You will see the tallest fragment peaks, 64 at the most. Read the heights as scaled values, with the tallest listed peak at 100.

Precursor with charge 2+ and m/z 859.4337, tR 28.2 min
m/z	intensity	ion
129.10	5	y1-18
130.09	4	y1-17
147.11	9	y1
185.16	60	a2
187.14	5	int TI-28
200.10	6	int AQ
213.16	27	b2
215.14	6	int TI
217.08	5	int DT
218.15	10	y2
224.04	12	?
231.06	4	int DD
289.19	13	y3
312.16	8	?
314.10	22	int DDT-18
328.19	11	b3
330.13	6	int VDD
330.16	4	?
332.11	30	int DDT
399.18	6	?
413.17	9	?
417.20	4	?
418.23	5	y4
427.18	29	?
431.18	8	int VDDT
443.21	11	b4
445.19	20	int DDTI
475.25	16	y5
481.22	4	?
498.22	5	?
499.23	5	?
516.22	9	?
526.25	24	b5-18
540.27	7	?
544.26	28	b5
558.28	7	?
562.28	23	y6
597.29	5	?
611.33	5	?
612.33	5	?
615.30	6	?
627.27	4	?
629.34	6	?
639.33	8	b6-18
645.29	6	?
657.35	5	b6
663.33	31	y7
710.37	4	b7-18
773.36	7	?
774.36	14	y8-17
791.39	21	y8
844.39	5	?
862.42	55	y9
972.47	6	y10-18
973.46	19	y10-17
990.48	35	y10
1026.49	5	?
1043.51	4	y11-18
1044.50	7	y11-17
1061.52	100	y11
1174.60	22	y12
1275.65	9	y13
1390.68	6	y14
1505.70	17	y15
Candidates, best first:
  LVDDTIAQAQTSGEAAK (prob. 0.99)
PTMs: none; Elemental formula: C71H120N20O29; Calculated monoisotopic mass: 1716.8530 Da; Precursor mass error: -0.1 ppm; Share of listed intensity explained: 82%; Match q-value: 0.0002; Observed mass: 1716.853 Da

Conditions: The peptides come from proteins digested with trypsin. What were the spectra measured on? Q Exactive HF.